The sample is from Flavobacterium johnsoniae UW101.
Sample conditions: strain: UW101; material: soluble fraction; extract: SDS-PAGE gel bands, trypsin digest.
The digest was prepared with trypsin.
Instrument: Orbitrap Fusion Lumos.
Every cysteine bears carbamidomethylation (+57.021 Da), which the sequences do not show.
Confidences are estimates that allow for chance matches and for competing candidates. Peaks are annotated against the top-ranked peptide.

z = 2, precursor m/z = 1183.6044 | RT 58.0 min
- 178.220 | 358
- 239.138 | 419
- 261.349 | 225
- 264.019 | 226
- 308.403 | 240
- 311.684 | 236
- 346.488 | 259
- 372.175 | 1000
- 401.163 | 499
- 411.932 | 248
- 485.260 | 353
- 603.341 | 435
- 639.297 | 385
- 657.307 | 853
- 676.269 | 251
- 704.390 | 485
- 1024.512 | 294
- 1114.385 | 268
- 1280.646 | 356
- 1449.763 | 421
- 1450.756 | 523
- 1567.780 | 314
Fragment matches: {"y6": 603.341, "y7 +T": 704.390, "y14": 1449.763, "b3 +[Acetyl]-LTD": 372.175, "b4 +L": 485.260, "b6 +GD": 657.307, "b2-H2O": 239.138, "b6-H2O": 639.297, "internal DLGD": 401.163, "y14 M+1": 1450.756}
Possible sequences:
* [Acetyl]-LTDLGDFIGIEGELFTTQVGAK	40%